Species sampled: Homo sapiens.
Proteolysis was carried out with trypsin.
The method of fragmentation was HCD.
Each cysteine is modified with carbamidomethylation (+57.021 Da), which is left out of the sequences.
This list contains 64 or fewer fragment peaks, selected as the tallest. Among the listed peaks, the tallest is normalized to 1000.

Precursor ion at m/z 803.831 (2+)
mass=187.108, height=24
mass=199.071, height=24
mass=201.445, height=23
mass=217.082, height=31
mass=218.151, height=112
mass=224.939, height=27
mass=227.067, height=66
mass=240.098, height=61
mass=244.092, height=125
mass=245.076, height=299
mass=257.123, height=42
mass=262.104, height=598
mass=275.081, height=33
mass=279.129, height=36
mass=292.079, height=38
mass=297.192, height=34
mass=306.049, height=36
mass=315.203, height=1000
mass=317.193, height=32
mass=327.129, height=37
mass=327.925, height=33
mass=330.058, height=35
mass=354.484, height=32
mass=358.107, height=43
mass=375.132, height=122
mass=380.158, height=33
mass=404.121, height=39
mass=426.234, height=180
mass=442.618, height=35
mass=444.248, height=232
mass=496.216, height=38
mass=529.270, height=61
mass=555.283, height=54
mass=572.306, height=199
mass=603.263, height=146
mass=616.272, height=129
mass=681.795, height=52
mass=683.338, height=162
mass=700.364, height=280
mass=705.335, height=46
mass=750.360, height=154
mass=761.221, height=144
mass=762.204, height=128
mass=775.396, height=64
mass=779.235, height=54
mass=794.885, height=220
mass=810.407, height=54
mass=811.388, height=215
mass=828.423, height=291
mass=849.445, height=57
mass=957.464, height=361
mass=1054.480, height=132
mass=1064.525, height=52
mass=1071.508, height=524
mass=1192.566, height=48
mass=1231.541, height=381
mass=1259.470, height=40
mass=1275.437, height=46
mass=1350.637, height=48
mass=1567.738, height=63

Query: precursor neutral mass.
1605.647 Da, obtained as 2 × (m/z − 1.00728).

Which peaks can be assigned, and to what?
y2+ +AK 218.151
y3+ +P 315.203
y4+ +E 444.248
y5+ +Q 572.306
y6+ +Q 700.364
y7+ +Q 828.423
y8+ +E 957.464
y9+ +N 1071.508
y10+ +C 1231.541
y10++ 616.272
y11++ +M 681.795
b2+ +ED 245.076
b6+ 779.235
y3-H2O+ 297.192
y4-H2O+ 426.234
y5-NH3+ 555.283
y6-NH3+ 683.338
y7-H2O+ 810.407
y9-NH3+ 1054.480
b2-H2O+ 227.067
b3-H2O+ 358.107
b6-H2O+ 761.221
b6-NH3+ 762.204
b10-NH3+ 1275.437
a2+ 217.082
internal NE 244.092
internal QQ 257.123
internal CN 275.081
internal MC 292.079
internal CNE 404.121

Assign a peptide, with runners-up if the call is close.
EDMCNEQQQEPAK
Reliability: very strong

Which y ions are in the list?
y2, y3, y4, y5, y6, y7, y8, y9, y10 and y11.

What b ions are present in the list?
b2 and b6.

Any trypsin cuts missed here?
No missed sites.

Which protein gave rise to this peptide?
Spatacsin (SPG11, Q96JI7), residues 243 to 255.